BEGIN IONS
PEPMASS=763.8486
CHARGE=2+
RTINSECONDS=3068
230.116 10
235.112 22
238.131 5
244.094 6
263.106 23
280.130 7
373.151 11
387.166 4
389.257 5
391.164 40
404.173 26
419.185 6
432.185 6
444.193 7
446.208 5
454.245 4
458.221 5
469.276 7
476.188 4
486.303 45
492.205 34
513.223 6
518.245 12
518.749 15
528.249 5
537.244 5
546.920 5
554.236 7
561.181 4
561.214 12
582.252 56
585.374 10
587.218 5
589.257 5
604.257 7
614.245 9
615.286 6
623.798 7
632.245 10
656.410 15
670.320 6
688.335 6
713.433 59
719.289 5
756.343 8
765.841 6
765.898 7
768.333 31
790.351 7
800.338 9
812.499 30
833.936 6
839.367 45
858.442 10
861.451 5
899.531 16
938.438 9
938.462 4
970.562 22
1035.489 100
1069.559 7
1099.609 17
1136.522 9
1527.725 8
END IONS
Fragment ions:
235.112  a2
263.106  b2
373.151  b3-H2O
391.164  b3
419.185  y3
454.245  int(PVAW)
492.205  b4
518.245  y8(2+)
518.749  y8(2+) isotope
582.252  y4
589.257  b5
623.798  y10-H2O(2+)
670.320  b6-H2O
688.335  b6
768.333  y5
839.367  y6
938.438  y7
1035.489  y8
1136.522  y9
Potential peptides: {"DFQTPVAWYEDR": "high"}
Modified residues: none | Molecular formula: C70H95N17O22 | Calculated monoisotopic mass: 1525.6838 Da | Matched intensity: 48% | Bonds covered: 8 of 11 | Precursor neutral mass: 1525.683 Da | Stretches of unproven order: D1-F2, E10-R12

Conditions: Digestion protease: trypsin. Acquisition instrument: timsTOF Pro.